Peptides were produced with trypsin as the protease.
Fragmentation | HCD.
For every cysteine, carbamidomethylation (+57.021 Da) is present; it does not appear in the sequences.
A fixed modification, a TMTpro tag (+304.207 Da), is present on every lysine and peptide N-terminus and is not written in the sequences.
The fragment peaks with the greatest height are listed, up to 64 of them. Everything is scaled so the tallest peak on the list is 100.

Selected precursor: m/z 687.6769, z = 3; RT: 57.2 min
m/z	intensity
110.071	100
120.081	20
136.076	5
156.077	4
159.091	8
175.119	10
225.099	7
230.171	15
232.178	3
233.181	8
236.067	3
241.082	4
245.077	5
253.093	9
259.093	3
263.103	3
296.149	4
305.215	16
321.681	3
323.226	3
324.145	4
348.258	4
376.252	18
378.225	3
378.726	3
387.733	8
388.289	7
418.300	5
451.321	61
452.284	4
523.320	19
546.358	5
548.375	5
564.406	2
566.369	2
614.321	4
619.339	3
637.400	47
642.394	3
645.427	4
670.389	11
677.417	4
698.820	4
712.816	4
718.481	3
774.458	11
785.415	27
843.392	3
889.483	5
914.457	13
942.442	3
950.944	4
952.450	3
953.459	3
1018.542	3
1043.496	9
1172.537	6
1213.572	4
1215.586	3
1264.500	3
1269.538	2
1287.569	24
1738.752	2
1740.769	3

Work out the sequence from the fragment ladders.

The neutral mass is 2060.009 Da for the 3+ precursor at m/z 687.6769.

y fragments, read from the C-terminus, starting with one water and one proton (19.018):
y1 451.321: +432.303 = K(+304.21)
y2 637.400: +186.079 = W
y3 774.458: +137.058 = H
y4 889.483: +115.025 = D
Taking the last y ion from MH+ leaves 1171.53 = an open gap

b-ion ladder, read starting at the N-terminus, from a single proton (1.007):
b1 376.252: +375.245 = A with the terminal +304.21
b2 523.320: +147.068 = F
b3 670.389: +147.069 = F
b4 785.415: +115.026 = D
b5 914.457: +129.042 = E
b6 1043.496: +129.039 = E
b7 1172.537: +129.041 = E
b8 1287.569: +115.032 = D
The gap from the last b ion to the whole peptide (MH+, less water) is 755.44, which corresponds to an open gap

AFFDEEEDHWK is the matched peptide, and its calculated mass is 2060.014 Da.

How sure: 0.99
Peak identities: H immonium (110.071), F immonium (120.081), W immonium (159.091), int DH-CO (225.099), int EE-H2O (241.082), int DE (245.077), int DH (253.093), int EE (259.093), int FD (263.103), int HW-CO (296.149), tag ion (305.215), int HW (324.145), a1 (348.258), b1 (376.252), y3^2 (387.733), y1 (451.321), b2 (523.320), y2 (637.400), a3 (642.394), b3 (670.389), b9^2 (712.816), y3 (774.458), b4 (785.415), y10^2 (843.392), y4 (889.483), b5 (914.457), b6 (1043.496), b7 (1172.537), b8 (1287.569)